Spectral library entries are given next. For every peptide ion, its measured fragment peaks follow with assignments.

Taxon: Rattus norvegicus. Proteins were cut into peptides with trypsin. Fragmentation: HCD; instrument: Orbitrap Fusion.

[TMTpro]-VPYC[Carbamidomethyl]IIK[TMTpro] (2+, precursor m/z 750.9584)
120.081[0.02]
136.076[0.03] Imm-Y
173.496[0.02]
173.501[0.13]
175.119[0.04]
230.170[0.12]
232.177[0.03]
233.128[0.04] internal PY-CO
233.180[0.06]
246.127[0.02] internal C[Carbamidomethyl]I-CO
248.194[0.02]
250.201[0.02]
251.204[0.02]
261.123[0.07] internal PY
274.123[0.02] internal C[Carbamidomethyl]I
274.187[0.02]
285.134[0.02]
304.230[0.06]
305.214[0.42] whole tag
315.167[0.02]
323.225[0.03]
330.145[0.05]
376.288[0.63] a1
388.288[0.04]
393.159[0.02]
403.280[0.03]
404.283[1.00] b1
415.233[0.02]
421.154[0.28] internal PYC[Carbamidomethyl]
434.257[0.02]
437.185[0.02] internal YC[Carbamidomethyl]I
443.229[0.06]
450.317[0.02]
451.320[0.47] y1
501.334[0.02] b2
506.243[0.04]
509.764[0.02]
534.238[0.13] internal PYC[Carbamidomethyl]I
549.321[0.02] y6 2+
564.404[0.26] y2
579.683[0.02]
619.326[0.02]
636.404[0.02] a3
647.322[0.04] internal PYC[Carbamidomethyl]II
664.399[0.03] b3
677.488[0.10] y3
793.428[0.03]
796.435[0.02] a4
824.430[0.07] b4
837.518[0.12] y4
868.473[0.02]
909.517[0.02] a5
937.507[0.07] b5
940.506[0.04]
941.511[0.04]
943.518[0.03]
1000.582[0.04] y5
1050.597[0.04] b6
1097.634[0.40] y6
1196.698[0.02]
1340.777[0.04]
1343.784[0.03]
1344.787[0.04]
1345.793[0.04]
Certainty: firm

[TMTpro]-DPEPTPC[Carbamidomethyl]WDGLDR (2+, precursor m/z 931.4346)
138.055[0.07]
158.092[0.09] y1-NH3
173.499[0.27]
175.119[0.62] y1
230.170[0.31]
232.177[0.07]
233.180[0.11]
257.124[0.05]
258.090[0.06]
272.172[0.13]
273.119[0.06] y2-NH3
305.214[0.23] whole tag
322.241[0.06]
323.225[0.07]
348.257[0.17]
361.182[0.07]
364.251[0.05]
388.288[0.11]
392.246[0.16] a1
401.741[0.09]
418.297[0.06]
419.257[0.11]
420.241[1.00] b1
433.273[0.12]
434.257[0.07]
440.282[0.05]
451.320[0.20]
458.235[0.18]
460.251[0.67] y4
472.323[0.05]
499.195[0.05]
503.294[0.21]
505.348[0.05]
517.294[0.06] b2
532.340[0.08]
559.195[0.07] internal PC[Carbamidomethyl]WD
590.347[0.08]
610.862[0.32]
618.341[0.07] a3
646.336[0.07] b3
659.440[0.07]
663.399[0.08]
688.394[0.06]
689.389[0.06]
694.899[0.12]
710.036[0.05]
719.400[0.06]
730.477[0.05]
770.377[0.07]
786.922[0.07]
802.474[0.08]
1018.441[0.07] y8
1102.571[0.05]
1170.699[0.08]
1216.542[0.11] y10
1217.543[0.23]
1229.666[0.05]
1310.663[0.06]
1317.169[0.06]
1318.667[0.06]
1399.614[0.08]
1442.635[0.16] y12
1443.637[0.69]
1709.020[0.06]
Certainty: good

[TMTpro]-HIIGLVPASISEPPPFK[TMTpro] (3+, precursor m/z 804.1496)
120.081[0.05] Imm-F
141.102[0.05] internal PA-CO
167.118[0.06] internal PP-CO
169.097[0.09] internal PA
173.497[0.08]
173.502[0.06]
195.113[0.09] internal PP
217.134[0.05]
230.170[0.11]
233.180[0.05]
238.119[0.27] internal PAS-H2O
256.129[0.19] internal PAS
278.182[0.05] b2 2+
305.214[0.14] whole tag
314.135[0.03] internal SEP
320.727[0.06]
323.208[0.03]
334.724[0.10] b3 2+
341.218[0.06]
348.224[0.40] y3 2+
351.203[0.07]
360.192[0.04]
363.235[0.71] b4 2+
369.213[0.04] internal PASI
376.288[0.04]
388.288[0.05]
396.750[1.00] y4 2+
404.283[0.14]
405.780[0.21]
414.278[0.09] a1
418.299[0.04]
419.777[0.35] b5 2+
438.235[0.03]
442.273[0.60] b1
445.277[0.40] y5 2+
451.320[0.56] y1
455.314[0.05]
469.311[0.15] b6 2+
503.351[0.08]
527.362[0.06] a2
555.357[0.41] b2
598.388[0.22] y2
621.425[0.05]
637.420[0.04]
668.441[0.26] b3
695.441[0.66] y3
708.457[0.07]
713.415[0.03]
717.446[0.07]
725.463[0.28] b4
788.484[0.05]
792.493[0.52] y4
810.552[0.12] a5
838.546[0.45] b5
849.500[0.06] b14-H2O 2+
889.546[0.39] y5
892.578[0.05]
909.620[0.08] a6
936.458[0.11]
937.615[0.52] b6
1049.543[0.04]
1448.881[0.07]
1452.895[0.04]
1453.896[0.04]
Certainty: firm

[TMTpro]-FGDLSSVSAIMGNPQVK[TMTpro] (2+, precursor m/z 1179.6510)
120.081[0.04] Imm-F
173.501[0.64]
226.119[0.15] internal PQ
230.170[0.31]
233.180[0.08]
305.214[0.30] whole tag
325.187[0.08] internal PQV
366.238[0.04]
377.730[0.06]
388.288[0.11]
396.191[0.04]
407.490[0.05]
408.333[0.05]
416.195[0.05] internal IMGN
418.298[0.07]
424.288[0.14] a1
431.125[0.04]
451.320[0.89] y1
452.283[0.29] b1
462.913[0.05]
468.278[0.05]
488.210[0.05]
519.386[0.04]
532.594[0.05]
538.863[0.04]
540.289[0.13]
550.388[0.39] y2
563.813[0.05]
575.807[0.09]
614.420[0.09]
624.331[0.75] b3
656.352[0.13]
678.444[0.05] y3
703.868[0.05]
737.414[0.16] b4
748.427[0.05]
749.488[0.05]
767.415[0.06]
774.496[0.07]
775.499[1.00] y4
777.485[0.09]
796.448[0.05] a5
806.436[0.06] b5-H2O
824.446[0.19] b5
875.527[0.06]
893.467[0.14] b6-H2O
911.478[0.19] b6
946.564[0.20] y6
982.550[0.08] a7
992.537[0.18] b7-H2O
1010.548[0.15] b7
1037.524[0.05]
1077.604[0.18] y7
1079.566[0.08] b8-H2O
1097.579[0.18] b8
1150.604[0.18] b9-H2O
1168.615[0.25] b9
1248.191[0.05]
1281.700[0.22] b10
1348.761[0.07] y10
1412.740[0.06] b11
1454.762[0.05]
1583.804[0.06] b13
1919.060[0.05]
Certainty: firm

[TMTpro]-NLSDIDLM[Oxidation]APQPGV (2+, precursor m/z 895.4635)
120.081[0.02]
155.081[0.22] internal PG
169.097[0.03] internal AP
173.092[0.02]
173.499[0.17]
175.108[0.08] y2
175.119[0.06]
190.053[0.06]
191.085[0.02] internal M[Oxidation]A-CO
198.124[0.06] internal PQ-CO
201.123[0.02] internal LS
219.080[0.02] internal M[Oxidation]A
226.118[0.40] internal PQ
226.155[0.03]
229.118[0.04] internal DI
230.170[0.12]
232.177[0.03]
233.180[0.03]
254.150[0.02] y3-H2O
272.160[1.00] y3
297.156[0.05] internal APQ
305.214[0.09] whole tag
310.190[0.02]
323.225[0.04]
337.187[0.02]
348.256[0.04]
358.698[0.02]
376.154[0.03] internal DLM[Oxidation]
376.251[0.04]
382.208[0.03] y4-H2O
383.193[0.03] y4-NH3
388.288[0.03]
419.257[0.16] b1
421.244[0.03]
424.246[0.06]
451.320[0.11]
452.283[0.02]
472.754[0.03]
480.245[0.06] y5-NH3
481.759[0.06]
497.272[0.05] y5
504.346[0.04] a2
532.341[0.14] b2
538.301[0.04]
550.387[0.02]
601.341[0.05]
619.373[0.11] b3
649.866[0.03]
727.893[0.02]
734.400[0.41] b4
752.491[0.03]
819.491[0.04] a5
847.484[0.15] b5
864.509[0.03]
944.500[0.02] b6-H2O
962.511[0.60] b6
972.641[0.02]
1047.599[0.03] a7
1075.594[0.24] b7
1158.631[0.17] b8-CH4SO
1188.462[0.03]
1222.630[0.10] b8
1229.670[0.07] b9-CH4SO
1293.667[0.09] b9
Certainty: good

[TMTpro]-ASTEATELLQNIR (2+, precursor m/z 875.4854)
120.081[0.11]
136.076[0.12]
158.092[0.12] y1-NH3
173.500[0.96]
175.119[0.67] y1
229.118[0.18]
230.170[0.61]
232.177[0.13]
233.180[0.18]
235.119[0.14]
237.134[0.12]
242.150[0.11]
271.176[0.11] y2-NH3
288.203[0.19] y2
300.155[0.12]
305.214[0.58] whole tag
323.225[0.17]
348.256[0.36] a1
376.251[0.60] b1
376.288[0.12]
385.219[0.15] y3-NH3
388.288[0.10]
419.257[0.14]
420.241[0.11]
424.227[0.17]
450.213[0.15]
451.320[0.53]
463.284[0.16] b2
488.749[0.29]
495.246[0.14]
530.305[0.15] y4
538.351[0.12]
548.372[0.30]
554.296[0.11]
564.331[0.30] b3
632.298[0.13]
643.387[0.11] y5
693.373[0.31] b4
722.380[0.11]
744.937[0.20]
756.472[0.31] y6
764.410[0.16] b5
801.479[0.12]
853.474[0.11]
865.460[0.10] b6
892.432[0.40]
986.563[0.11] y8
994.501[0.32] b7
1057.599[0.46] y9
1060.554[0.11]
1088.554[0.23]
1107.585[0.23] b8
1187.623[0.12]
1374.719[0.38] y12
1520.801[0.17]
1572.802[0.11]
1575.825[0.16]
1577.819[0.24]
1588.826[0.35]
1589.827[1.00]
1592.837[0.55]
1593.842[0.60]
1594.845[1.00]
1620.834[0.12]
Certainty: firm